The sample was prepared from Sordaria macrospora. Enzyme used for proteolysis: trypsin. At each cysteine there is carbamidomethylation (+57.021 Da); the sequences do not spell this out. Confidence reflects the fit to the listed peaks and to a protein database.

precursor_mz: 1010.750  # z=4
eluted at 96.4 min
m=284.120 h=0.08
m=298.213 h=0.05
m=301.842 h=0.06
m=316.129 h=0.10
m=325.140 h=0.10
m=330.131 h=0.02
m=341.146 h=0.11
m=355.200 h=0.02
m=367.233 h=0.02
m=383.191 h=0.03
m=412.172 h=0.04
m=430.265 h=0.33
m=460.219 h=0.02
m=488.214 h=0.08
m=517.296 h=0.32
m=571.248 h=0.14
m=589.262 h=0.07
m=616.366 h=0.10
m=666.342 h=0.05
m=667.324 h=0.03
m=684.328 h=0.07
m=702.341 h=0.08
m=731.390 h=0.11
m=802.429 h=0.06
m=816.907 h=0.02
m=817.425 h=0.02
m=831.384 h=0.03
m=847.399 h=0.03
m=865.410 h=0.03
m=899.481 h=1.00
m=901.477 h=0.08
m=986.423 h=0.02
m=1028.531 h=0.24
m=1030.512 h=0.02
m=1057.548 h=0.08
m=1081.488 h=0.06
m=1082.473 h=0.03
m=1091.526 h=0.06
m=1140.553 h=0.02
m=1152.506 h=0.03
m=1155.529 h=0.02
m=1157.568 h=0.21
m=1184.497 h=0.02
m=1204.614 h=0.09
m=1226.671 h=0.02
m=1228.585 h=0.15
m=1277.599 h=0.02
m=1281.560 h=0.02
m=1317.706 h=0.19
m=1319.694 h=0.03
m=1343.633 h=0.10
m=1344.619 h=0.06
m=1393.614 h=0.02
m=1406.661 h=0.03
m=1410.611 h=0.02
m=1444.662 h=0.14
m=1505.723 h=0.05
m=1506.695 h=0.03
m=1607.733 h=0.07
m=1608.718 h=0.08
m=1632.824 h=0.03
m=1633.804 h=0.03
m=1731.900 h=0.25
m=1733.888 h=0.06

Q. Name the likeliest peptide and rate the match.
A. LIASASDDGKVFIWEVPENFTLYTDAEEPADVSPVSK
Probability: 99%

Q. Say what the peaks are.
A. y9 899.48 | y4 430.27 | y5 517.30 | b16 1731.90 | y10 1028.53 | y11 1157.57 | b13 1317.71 | y12 1228.59 | y14 1444.66 | y7 731.39 | internal PEN 341.15 | y6 616.37 | y13 1343.63 | internal WE 316.13 | b12 1204.61 | internal PENF 488.21 | internal PENFTL 702.34 | b11 1057.55 | internal PENFT 589.26 | y15 1607.73 | y8 802.43 | b3 298.21 | internal PADV 383.19 | b15 1632.82 | b15++ 816.91 | b4-H2O 367.23 | internal AEE 330.13 | y11-NH3 1140.55

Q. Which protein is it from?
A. Coronin (SMACR_02227, A0A8S8ZN49), residues 96 to 132.

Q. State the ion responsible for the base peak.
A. The identity of the m/z 899.481 peak is y9: the last 9 residues (PADVSPVSK), charge 1+.

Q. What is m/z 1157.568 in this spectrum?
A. The identity of the m/z 1157.568 peak is y11: the last 11 residues (EEPADVSPVSK), charge 1+.